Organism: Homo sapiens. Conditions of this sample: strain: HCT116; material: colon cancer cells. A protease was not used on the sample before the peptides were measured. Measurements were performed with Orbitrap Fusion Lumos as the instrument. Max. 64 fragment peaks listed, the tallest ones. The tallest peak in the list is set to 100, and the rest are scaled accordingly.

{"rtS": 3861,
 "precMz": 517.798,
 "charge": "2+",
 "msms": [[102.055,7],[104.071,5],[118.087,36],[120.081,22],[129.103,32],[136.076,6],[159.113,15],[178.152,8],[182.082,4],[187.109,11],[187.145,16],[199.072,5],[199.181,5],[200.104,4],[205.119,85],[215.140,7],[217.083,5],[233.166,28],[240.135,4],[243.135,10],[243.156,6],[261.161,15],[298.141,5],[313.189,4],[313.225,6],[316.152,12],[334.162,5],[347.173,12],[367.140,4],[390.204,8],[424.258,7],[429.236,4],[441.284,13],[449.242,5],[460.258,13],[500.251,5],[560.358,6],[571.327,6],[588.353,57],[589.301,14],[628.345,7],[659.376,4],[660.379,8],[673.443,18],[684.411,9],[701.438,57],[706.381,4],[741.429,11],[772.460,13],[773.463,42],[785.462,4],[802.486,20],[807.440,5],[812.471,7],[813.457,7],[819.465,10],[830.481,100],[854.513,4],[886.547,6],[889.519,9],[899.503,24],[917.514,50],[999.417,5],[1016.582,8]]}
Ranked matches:
1. KIAQFLESV (0.99)
PTMs: none
Molecular formula: C48H79N11O14
Explained intensity: 72%
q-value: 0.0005
Source protein: Midasin (MDN1, Q9NU22)
Protein positions: 5462-5470
Species: Homo sapiens
Ions assigned:
- 102.055: imm E
- 118.087: y1
- 120.081: imm F
- 187.109: y2-H2O
- 199.072: int. ES-H2O
- 200.104: int. AQ
- 205.119: y2
- 215.140: int. LE-CO
- 217.083: int. ES
- 233.166: int. FL-CO
- 243.135: int. LE
- 261.161: int. FL
- 313.189: int. IAQ
- 313.225: b3
- 316.152: y3-H2O
- 334.162: y3
- 347.173: int. AQF
- 390.204: int. FLE
- 424.258: b4-NH3
- 429.236: y4-H2O
- 441.284: b4
- 460.258: int. IAQF
- 560.358: a5
- 571.327: b5-NH3
- 588.353: b5
- 673.443: a6
- 684.411: b6-NH3
- 701.438: b6
- 802.486: a7
- 812.471: b7-H2O
- 813.457: b7-NH3
- 830.481: b7
- 889.519: a8
- 899.503: b8-H2O
- 917.514: b8